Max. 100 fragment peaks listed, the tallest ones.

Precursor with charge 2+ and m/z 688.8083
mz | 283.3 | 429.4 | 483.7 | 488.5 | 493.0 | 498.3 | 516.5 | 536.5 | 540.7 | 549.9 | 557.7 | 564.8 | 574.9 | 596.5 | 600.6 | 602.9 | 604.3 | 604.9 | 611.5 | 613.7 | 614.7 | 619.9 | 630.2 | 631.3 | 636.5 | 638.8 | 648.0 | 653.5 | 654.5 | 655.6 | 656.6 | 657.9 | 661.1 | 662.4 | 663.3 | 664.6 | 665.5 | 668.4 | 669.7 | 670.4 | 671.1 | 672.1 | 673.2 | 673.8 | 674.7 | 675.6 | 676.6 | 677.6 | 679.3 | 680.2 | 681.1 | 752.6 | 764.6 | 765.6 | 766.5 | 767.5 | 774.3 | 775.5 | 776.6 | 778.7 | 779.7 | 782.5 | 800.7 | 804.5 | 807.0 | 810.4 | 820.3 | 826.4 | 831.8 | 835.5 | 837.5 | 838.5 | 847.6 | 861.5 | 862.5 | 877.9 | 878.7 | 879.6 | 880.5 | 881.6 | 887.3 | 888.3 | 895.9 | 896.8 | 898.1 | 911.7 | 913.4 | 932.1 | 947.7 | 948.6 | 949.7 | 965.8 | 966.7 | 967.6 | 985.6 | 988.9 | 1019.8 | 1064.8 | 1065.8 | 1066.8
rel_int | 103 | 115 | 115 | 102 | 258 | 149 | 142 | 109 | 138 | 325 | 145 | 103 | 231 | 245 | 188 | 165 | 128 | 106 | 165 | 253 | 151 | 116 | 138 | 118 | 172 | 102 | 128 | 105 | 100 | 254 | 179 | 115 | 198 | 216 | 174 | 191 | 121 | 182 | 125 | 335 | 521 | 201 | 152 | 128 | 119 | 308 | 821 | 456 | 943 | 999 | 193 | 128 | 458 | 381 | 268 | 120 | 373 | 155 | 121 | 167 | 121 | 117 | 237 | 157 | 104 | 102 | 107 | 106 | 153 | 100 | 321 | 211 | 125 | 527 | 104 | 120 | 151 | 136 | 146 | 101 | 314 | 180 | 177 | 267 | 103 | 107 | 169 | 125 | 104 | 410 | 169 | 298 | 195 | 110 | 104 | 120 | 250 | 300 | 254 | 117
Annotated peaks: 676.6 [y5], 804.5 [y6], 861.5 [y7], 948.6 [y8], 1019.8 [y9], 429.4 [b4], 516.5 [b5], 498.3 [b5-H2O], 488.5 [a5], 680.2 [parent-H2O++], 677.6 [y5 isotope], 862.5 [y7 isotope], 949.7 [y8 isotope]
Suggested sequence: DLEASGQWEDAR (firm)
Chemical formula: C57H85N17O23
Calculated monoisotopic mass: 1375.6004 Da
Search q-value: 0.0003
Observed mass: 1375.602 Da
Residues the ladder does not order: D1-E3, W8-R12

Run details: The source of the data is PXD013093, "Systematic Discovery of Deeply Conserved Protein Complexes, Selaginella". The sample was taken from Selaginella moellendorffii. The sample: run type: fraction series; material: green tissue; extract: native protein extract, size exclusion chromatography; fraction: SEC fraction 04. The proteins had been digested by trypsin. MS used: Orbitrap Fusion Lumos. Fragment tolerance: 0.5 m/z.